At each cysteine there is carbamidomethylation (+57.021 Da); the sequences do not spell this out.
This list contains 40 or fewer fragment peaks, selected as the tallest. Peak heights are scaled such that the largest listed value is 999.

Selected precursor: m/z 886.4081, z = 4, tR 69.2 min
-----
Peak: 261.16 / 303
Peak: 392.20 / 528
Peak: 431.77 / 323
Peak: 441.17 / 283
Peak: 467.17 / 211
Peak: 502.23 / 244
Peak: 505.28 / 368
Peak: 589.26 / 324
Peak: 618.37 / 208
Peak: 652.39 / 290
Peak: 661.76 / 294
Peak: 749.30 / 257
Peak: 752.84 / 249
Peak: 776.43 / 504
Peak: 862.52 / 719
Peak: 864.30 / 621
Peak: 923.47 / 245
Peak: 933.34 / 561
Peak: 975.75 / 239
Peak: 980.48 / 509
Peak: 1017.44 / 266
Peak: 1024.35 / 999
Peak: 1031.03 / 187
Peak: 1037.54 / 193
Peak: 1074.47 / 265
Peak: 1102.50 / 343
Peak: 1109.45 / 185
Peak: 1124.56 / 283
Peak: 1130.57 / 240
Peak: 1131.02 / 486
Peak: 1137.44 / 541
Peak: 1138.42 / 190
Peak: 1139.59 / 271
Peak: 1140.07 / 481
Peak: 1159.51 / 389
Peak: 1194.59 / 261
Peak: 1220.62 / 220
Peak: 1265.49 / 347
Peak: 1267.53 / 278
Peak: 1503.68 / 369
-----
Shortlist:
- RESESCDCLQGFQIVHSLGGGTGSGM(+15.99)GTLLMNK (prob. 0.99)
Mass error: -0.7 ppm
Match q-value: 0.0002
Ions assigned: 261.16 [y2]; 392.20 [y3]; 502.23 [b4]; 505.28 [y4]; 589.26 [b5]; 618.37 [y5]; 661.76 [b11++]; 749.30 [b6]; 776.43 [y7]; 864.30 [b7]; 923.47 [y8]; 975.75 [b28+++]; 980.48 [y9]; 1017.44 [b17++]; 1024.35 [b8]; 1037.54 [y21++]; 1102.50 [b19++]; 1124.56 [y11]; 1130.57 [y23-H2O++]; 1131.02 [b20++]; 1137.44 [b9]; 1139.59 [y23++]; 1159.51 [b21++]; 1194.59 [y24-H2O++]; 1265.49 [b10]

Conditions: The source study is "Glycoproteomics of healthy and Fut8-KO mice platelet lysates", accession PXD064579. Sampled organism(s): Mus musculus. The study checks by N-glycoproteomics whether knocking out Fut8, the enzyme that adds core fucose, removes core fucosylation from mouse platelet proteins. Platelet lysates from healthy wild-type mice (n = 3) and Fut8 knockout mice (n = 3) were compared. Digest: trypsin. The mass spectrometer used was Orbitrap Exploris 480, with HCD as the fragmentation method.